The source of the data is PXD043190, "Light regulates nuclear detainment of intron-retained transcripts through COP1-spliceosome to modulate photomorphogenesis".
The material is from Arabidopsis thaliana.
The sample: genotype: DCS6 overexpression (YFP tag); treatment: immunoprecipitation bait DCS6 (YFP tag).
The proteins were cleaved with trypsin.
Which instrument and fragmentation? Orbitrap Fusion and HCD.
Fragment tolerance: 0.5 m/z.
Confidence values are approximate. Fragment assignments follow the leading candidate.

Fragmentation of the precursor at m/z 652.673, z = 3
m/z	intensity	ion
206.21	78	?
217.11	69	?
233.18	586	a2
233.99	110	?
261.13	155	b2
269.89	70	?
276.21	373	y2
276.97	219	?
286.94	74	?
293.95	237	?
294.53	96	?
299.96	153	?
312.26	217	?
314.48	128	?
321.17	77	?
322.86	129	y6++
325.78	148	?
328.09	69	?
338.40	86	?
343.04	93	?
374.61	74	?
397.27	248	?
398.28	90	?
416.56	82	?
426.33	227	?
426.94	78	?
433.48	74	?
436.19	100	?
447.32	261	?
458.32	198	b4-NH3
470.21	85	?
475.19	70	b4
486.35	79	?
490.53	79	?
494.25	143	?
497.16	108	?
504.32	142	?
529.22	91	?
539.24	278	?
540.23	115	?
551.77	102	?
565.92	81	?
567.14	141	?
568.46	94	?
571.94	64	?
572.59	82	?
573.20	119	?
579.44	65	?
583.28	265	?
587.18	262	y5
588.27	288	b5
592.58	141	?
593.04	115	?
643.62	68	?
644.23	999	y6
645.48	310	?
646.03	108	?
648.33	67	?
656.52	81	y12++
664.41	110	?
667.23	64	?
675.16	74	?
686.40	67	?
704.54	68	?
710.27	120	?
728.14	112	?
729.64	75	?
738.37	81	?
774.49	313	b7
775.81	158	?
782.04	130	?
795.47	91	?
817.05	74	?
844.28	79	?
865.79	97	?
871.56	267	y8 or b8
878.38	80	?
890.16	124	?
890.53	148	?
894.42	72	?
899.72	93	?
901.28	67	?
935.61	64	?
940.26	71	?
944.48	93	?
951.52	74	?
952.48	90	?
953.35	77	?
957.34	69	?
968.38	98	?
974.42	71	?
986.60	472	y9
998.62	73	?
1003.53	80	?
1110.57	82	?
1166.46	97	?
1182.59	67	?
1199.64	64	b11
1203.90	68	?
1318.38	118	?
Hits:
  IFN[Deamidated]VLGEPVDNLGPVDTR (strong)
Chemical formula: C87H138N22O29
Calculated mass: 1955.0000 Da
Matched intensity: 31%
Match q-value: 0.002
Taxon: Arabidopsis thaliana
Observed mass: 1954.997 Da
Stretches of unproven order: I1-F2, N3-V4, P8-V9, D10-N11, P14-D16, T17-R18